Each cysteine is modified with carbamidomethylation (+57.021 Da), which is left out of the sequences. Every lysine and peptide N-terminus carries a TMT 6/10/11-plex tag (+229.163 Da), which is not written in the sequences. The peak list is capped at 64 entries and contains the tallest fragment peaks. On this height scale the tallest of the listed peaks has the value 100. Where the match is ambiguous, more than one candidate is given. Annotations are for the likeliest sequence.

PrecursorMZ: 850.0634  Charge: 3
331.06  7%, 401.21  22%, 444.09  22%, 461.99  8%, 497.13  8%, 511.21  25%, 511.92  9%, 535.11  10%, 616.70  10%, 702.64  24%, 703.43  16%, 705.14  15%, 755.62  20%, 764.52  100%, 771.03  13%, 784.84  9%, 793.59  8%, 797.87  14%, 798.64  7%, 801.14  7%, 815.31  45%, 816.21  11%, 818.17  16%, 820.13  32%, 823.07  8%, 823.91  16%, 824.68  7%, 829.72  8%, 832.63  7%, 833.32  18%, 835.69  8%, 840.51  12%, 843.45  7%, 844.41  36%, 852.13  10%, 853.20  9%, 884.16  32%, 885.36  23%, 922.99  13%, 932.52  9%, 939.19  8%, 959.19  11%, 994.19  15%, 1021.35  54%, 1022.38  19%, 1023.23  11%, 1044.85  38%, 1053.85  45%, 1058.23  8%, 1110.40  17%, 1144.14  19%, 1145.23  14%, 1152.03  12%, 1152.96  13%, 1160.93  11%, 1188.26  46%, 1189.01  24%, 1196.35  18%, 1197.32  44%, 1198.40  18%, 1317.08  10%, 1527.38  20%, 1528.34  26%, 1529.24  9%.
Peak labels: y4 (535.11), y6 +GL (705.14), y7 +F (852.13), y9 +YE (1144.14), y13 (1527.38), y13²⁺ (764.52), y14²⁺ +H (832.63), b4 (771.03), b5 +L (884.16), b6²⁺ +H (511.21), b8²⁺ +PN (616.70), b10²⁺ +GD (702.64), b17²⁺ (1152.03), b6 or y17²⁺ (1021.35), b5 13C (885.36), y9 13C (1145.23)
Peptide matches:
#1 YNYTLHPNGDYEFGLCEAR - 0.99
Formula: C111[13C]4H163N28[15N]O35S
Mass error: -0.3 ppm
Share of listed intensity explained: 33%
Bonds covered: 9 of 18
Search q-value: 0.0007
Protein: Alanine--tRNA ligase, mitochondrial (Aars2, Q14CH7)
Residues: 511-529
Species: Mus musculus
Precursor neutral mass: 2547.168 Da
Order not fixed by the main ion series: Y1-T4, P7-N8, G9-D10, Y11-E12, G14-L15, C16-E17, A18-R19

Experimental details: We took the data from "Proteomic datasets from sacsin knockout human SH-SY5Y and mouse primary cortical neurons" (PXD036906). Origin (species): Mus musculus. Digestion enzyme: trypsin. These are CID spectra. Fragment tolerance: 0.5 m/z.